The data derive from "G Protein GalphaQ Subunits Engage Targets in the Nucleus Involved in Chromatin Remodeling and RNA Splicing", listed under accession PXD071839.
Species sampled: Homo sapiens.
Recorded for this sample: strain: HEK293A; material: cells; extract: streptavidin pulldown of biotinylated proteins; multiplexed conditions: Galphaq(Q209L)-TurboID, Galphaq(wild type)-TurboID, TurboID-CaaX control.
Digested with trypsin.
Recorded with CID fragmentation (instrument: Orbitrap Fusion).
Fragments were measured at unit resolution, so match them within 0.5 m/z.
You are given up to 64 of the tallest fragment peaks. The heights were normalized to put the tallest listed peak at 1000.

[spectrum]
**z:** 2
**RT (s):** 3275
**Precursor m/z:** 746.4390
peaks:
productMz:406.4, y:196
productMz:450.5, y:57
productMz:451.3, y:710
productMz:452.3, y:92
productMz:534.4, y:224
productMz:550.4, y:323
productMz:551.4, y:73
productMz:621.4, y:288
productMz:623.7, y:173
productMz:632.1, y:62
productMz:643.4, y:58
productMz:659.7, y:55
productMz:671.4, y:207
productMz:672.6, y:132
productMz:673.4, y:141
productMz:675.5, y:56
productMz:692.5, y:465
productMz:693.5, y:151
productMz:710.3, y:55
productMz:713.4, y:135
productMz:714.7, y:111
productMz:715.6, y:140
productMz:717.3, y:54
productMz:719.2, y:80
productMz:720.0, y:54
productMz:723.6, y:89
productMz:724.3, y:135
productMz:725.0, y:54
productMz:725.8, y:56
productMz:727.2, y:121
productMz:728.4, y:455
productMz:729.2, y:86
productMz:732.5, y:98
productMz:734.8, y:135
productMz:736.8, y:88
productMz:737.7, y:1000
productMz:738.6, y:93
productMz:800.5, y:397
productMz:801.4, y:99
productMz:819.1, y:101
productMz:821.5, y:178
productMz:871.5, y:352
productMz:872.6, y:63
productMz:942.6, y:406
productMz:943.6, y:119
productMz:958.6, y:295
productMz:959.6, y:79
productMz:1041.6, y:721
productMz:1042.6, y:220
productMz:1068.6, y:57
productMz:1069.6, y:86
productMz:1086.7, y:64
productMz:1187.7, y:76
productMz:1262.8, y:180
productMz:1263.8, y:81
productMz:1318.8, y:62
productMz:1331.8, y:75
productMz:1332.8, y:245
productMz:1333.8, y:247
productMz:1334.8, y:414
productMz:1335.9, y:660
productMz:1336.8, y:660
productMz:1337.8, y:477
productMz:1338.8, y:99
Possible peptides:
#1 (+304.21)-TQHEAAVK(+304.21) | 99%
Modifications: a TMTpro tag on the N-terminus and a TMTpro tag on K8
Elemental formula: C53[13C]14H112N14[15N]4O19
Calculated monoisotopic mass: 1490.8702 Da
Matched intensity: 54%
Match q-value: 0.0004
Protein: Centrosomal protein of 131 kDa (CEP131, Q9UPN4)
Position in protein: 1056-1063
Protein's organism: Homo sapiens
Order taken from the database: none
Assigned peaks:
- 406.4: b1+
- 451.3: y1+
- 452.3: y1+ M+1
- 534.4: b2+
- 550.4: y2+
- 551.4: y2+ M+1
- 621.4: y3+
- 643.4: a3+
- 671.4: b3+
- 675.5: y4-NH3+
- 692.5: y4+
- 693.5: y4+ M+1
- 737.7: precursor-H2O++
- 800.5: b4+
- 801.4: b4+ M+1
- 821.5: y5+
- 871.5: b5+
- 872.6: b5+ M+1
- 942.6: b6+
- 943.6: b6+ M+1
- 958.6: y6+
- 959.6: y6+ M+1
- 1041.6: b7+
- 1042.6: b7+ M+1
- 1068.6: y7-H2O+
- 1069.6: y7-NH3+
- 1086.7: y7+